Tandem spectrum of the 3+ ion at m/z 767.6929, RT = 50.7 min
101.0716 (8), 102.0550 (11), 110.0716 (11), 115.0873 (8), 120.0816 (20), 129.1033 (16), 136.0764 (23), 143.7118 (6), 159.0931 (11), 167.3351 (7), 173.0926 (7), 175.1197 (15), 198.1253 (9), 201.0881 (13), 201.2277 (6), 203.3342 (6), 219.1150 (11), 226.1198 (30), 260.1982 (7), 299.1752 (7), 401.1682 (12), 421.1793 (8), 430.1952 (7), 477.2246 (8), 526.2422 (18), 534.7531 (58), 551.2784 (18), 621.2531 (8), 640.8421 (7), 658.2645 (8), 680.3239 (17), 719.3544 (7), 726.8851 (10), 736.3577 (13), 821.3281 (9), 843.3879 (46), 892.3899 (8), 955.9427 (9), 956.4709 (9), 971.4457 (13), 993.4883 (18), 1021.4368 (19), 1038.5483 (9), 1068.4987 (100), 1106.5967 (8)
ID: AEAEQEYAELVPQYETTSSR
Certainty: 99%
Other possibilities: none
Mods: none | Chemical formula: C98H149N25O39 | Calculated mass: 2300.0445 Da | Cleavages seen: 10 of 19 | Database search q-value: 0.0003 | Protein match: Peptide chain release factor 1, mitochondrial (MRF1, P30775) | Position in protein: 120-139 | Species: Saccharomyces cerevisiae | Observed mass: 2300.057 Da
Fragment annotation: 175.1197 = y1, 551.2784 = y5, 680.3239 = y6, 843.3879 = y7, 971.4457 = y8, 1068.4987 = y9, 534.7531 = y9^2, 201.0881 = b2, 401.1682 = b4, 658.2645 = b6, 821.3281 = b7, 477.2246 = y8-18^2, 526.2422 = y9-17^2, 173.0926 = a2, 198.1253 = internal-PQ-28, 226.1198 = internal-PQ, 101.0716 = imm. Q, 102.0550 = imm. E, 136.0764 = imm. Y

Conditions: The sample originates from Saccharomyces cerevisiae. Experimental condition: material: mitochondria; genotype: wild type; method: Orbitrap Exploris 480, DDA positive mode. Protein cleavage by trypsin. Peptides were fragmented with HCD.